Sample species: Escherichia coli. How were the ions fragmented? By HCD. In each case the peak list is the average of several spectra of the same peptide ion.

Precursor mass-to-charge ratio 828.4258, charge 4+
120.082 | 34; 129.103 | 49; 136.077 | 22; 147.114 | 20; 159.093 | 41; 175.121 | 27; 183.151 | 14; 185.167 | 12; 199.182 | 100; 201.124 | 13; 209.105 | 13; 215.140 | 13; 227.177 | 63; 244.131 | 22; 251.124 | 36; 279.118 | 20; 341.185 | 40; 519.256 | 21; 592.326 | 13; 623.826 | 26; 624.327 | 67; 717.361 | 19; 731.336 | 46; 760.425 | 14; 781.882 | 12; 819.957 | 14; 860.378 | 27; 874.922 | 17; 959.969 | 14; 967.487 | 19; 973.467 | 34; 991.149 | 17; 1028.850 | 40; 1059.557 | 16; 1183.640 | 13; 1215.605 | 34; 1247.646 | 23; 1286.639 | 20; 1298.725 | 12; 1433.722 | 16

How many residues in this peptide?
The peptide is 30 residues long.

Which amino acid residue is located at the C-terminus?
Arginine (R)

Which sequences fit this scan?
ILLAQRPAQSDQAGLWEFAGGKIEPDESQR
Estimated confidence: very strong

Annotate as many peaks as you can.
120.082 [immonium F], 159.093 [immonium W], 175.121 [y1+], 199.182 [a2+], 227.177 [b2+], 251.124 [y4-H2O++], 519.256 [y4+], 717.361 [y13++], 731.336 [y6+], 781.882 [y14++], 860.378 [y7+], 874.922 [y15++], 959.969 [y17++], 967.487 [y26+++], 973.467 [y8+], 991.149 [y27+++], 1028.850 [y28+++], 1215.605 [y11+], 1286.639 [y12+], 1433.722 [y13+]

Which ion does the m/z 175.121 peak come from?
The ion y1+ accounts for m/z 175.121: the last residue (R), charge 1+.

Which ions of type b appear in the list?
b2.

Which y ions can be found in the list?
y1, y4, y6, y7, y8, y11, y12, y13, y14, y15, y17, y26, y27 and y28.